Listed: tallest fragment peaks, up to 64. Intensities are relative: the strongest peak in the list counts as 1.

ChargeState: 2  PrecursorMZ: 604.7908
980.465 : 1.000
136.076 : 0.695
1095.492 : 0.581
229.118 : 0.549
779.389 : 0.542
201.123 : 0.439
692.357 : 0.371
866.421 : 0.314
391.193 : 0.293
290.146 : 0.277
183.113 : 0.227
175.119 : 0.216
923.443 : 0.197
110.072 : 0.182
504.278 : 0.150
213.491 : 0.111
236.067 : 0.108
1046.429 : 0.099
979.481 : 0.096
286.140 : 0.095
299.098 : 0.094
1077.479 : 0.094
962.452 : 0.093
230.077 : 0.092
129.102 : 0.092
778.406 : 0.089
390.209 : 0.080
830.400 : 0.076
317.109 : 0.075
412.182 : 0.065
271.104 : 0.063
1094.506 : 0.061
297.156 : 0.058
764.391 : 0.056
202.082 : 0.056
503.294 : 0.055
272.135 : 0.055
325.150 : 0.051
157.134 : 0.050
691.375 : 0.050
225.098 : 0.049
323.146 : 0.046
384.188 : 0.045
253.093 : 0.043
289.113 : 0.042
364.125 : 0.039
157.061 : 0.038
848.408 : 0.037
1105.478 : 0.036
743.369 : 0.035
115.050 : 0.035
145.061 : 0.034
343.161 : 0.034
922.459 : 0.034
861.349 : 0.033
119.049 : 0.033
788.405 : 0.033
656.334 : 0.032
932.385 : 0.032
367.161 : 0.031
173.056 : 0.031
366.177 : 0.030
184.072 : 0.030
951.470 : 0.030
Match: LDGGSSSTLTN(deam)R
ID confidence: very strong, 99%
Could also be: none
Modifications: deamidation on N11 | Error: -0.8 ppm | Intensity explained: 66% | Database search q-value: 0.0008 | Protein match: Peptide-N4-(N-acetyl-beta- glucosaminyl)asparagine amidase A-like (LOC104220039, A0A1U7W3D8) | Position in protein: 502-513 | Precursor neutral mass: 1207.567 Da | Residues whose order the peaks leave open: S7-T8
Fragment matches:
ion	m/z
int. GG	115.050
int. GS	145.061
int. DG	173.056
y1	175.119
int. GGS-H2O	184.072
a2	201.123
int. GGS	202.082
b2	229.118
int. DGG	230.077
y2-H2O	272.135
b3	286.140
int. GGSS	289.113
y2	290.146
int. DGGS	317.109
b4-H2O	325.150
b4	343.161
y3	391.193
b5-H2O	412.182
y4	504.278
y6	692.357
y7	779.389
y8-H2O	848.408
y8	866.421
y9	923.443
y10-H2O	962.452
y10	980.465
y11-H2O	1077.479
y11	1095.492

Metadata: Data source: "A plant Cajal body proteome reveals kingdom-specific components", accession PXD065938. Biological source: Nicotiana benthamiana. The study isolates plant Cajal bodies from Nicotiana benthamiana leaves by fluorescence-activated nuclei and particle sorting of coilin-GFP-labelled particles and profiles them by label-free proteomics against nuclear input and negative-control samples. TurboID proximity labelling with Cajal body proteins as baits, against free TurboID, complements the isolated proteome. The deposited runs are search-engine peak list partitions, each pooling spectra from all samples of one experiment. For digestion, trypsin was used. Peaks come from MaxQuant's processed lists, in which most multiply charged fragments are given as 1+.